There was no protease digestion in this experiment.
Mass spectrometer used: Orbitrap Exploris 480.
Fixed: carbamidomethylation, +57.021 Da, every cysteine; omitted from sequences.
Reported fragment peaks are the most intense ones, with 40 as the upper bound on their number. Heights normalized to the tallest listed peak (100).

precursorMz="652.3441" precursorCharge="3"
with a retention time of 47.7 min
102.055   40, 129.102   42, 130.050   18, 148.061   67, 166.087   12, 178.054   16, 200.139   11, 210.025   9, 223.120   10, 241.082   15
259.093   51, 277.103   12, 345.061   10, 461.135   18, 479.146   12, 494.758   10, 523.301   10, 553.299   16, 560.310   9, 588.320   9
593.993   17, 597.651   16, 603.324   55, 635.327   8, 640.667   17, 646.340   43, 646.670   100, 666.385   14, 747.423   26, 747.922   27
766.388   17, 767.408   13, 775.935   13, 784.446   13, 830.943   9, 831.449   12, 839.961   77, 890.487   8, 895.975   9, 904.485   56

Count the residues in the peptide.
Residues: 17.

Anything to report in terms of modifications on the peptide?
Yes, this peptide has cyclisation to pyroglutamate on the N-terminus.

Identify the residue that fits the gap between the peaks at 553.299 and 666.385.
The gap comes to 113.086. The residue that fits is leucine or isoleucine (L/I), residue mass 113.084.

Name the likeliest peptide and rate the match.
(pyro)-QLAKELTAEKRLEGQEE
Confidence: very strong, 99%

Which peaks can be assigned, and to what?
y1 at 148.061; y2 at 277.103; y8^2+ at 494.758; y13^2+ at 766.388; b5 at 553.299; b6 at 666.385; b13^2+ at 747.423; b14^2+ at 775.935; b15^2+ at 839.961; b16^2+ at 904.485; y1-H2O at 130.050; y2-H2O at 259.093; b15-NH3^2+ at 831.449; b16-NH3^2+ at 895.975; precursor-H2O^3+ at 646.340; precursor-NH3^3+ at 646.670; internal AK at 200.139; imm. E at 102.055; b13^2+ isotope at 747.922